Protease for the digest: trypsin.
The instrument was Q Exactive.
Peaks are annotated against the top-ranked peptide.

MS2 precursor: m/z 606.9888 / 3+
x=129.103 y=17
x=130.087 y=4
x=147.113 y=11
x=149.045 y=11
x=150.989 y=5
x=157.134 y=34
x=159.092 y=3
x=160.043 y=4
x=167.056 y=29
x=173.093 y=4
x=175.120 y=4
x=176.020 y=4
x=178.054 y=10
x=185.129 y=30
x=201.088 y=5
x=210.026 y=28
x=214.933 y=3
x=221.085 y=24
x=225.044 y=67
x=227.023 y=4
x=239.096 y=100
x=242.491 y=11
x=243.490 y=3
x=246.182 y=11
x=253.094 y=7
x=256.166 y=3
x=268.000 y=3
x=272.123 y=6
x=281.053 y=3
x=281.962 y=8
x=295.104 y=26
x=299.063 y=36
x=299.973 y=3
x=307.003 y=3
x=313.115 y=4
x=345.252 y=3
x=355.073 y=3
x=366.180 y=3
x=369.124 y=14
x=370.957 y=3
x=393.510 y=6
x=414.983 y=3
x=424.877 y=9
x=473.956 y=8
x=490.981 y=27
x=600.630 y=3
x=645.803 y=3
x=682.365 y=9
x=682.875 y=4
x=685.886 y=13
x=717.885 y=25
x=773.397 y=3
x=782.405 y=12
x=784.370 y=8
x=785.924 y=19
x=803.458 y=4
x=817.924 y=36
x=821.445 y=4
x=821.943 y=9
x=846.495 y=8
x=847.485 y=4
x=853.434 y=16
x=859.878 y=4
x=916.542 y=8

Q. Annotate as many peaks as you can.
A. 147.113 -> y1+; 246.182 -> y2+; 345.252 -> y3+; 803.458 -> y7+; 916.542 -> y8+; 682.365 -> y12++; 717.885 -> y13++; 782.405 -> y14++; 817.924 -> y15++; 853.434 -> y16++; 185.129 -> b2+; 256.166 -> b3+; 129.103 -> y1-H2O+; 130.087 -> y1-NH3+; 685.886 -> y13-CH4SO++; 773.397 -> y14-H2O++; 785.924 -> y15-CH4SO++; 821.445 -> y16-CH4SO++; 157.134 -> a2+; 272.123 -> internal AAE

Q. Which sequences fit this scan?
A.
  LAAEAGM(ox)DKLSLEEVVK - almost certain, 99%

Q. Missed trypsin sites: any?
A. Yes, 1: after K9.

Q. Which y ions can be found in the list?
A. y1, y2, y3, y7, y8, y12, y13, y14, y15 and y16.

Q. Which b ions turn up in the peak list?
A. b2 and b3.